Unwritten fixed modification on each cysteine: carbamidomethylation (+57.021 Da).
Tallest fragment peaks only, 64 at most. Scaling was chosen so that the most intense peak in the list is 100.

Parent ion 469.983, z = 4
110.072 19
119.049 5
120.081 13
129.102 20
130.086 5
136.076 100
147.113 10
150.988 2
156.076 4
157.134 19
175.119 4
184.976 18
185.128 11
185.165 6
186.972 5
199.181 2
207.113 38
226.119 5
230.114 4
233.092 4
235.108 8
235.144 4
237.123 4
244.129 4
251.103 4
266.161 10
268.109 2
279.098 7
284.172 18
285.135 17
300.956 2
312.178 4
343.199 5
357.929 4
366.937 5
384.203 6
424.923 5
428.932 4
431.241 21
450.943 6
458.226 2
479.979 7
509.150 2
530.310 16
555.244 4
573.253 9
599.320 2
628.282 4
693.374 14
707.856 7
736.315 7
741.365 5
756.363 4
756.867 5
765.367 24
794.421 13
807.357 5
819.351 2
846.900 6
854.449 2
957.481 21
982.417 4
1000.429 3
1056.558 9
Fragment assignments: 147.11 y1 +K, 284.17 y2 +H, 431.24 y3 +F, 530.31 y4 +V, 693.37 y5 +Y, 794.42 y6 +T, 957.48 y7 +Y, 1056.56 y8 +V, 707.86 y11^2 +DDK, 765.37 y12^2 +D, 846.90 y13^2 +Y, 185.13 b2 +IA, 129.10 y1-18, 130.09 y1-17, 266.16 y2-18, 756.36 y12-18^2, 157.13 a2, 207.11 internal AY-28, 235.11 internal AY, 244.13 internal DK, 251.10 internal YD-28, 279.10 internal YD, 285.14 internal FH, 343.20 internal DKV, 384.20 internal VFH, 458.23 internal DDKV, 509.15 internal YDDD, 110.07 immonium H, 120.08 immonium F, 136.08 immonium Y, 756.87 y12-18^2 isotope
Peptide matches: {"IAYDDDKVYTYVFHK": "high"}
Modifications: none
Formula: C89H125N19O26
Cleavages seen: 11 of 14
Protein: WD repeat-containing protein 19 (WDR19, Q8NEZ3)
Protein positions: 574-588
Neutral mass: 1875.903 Da
Order not shown by the fragments: I1-A2, D5-K7

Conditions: Sample from Homo sapiens. Fragmentation type: HCD.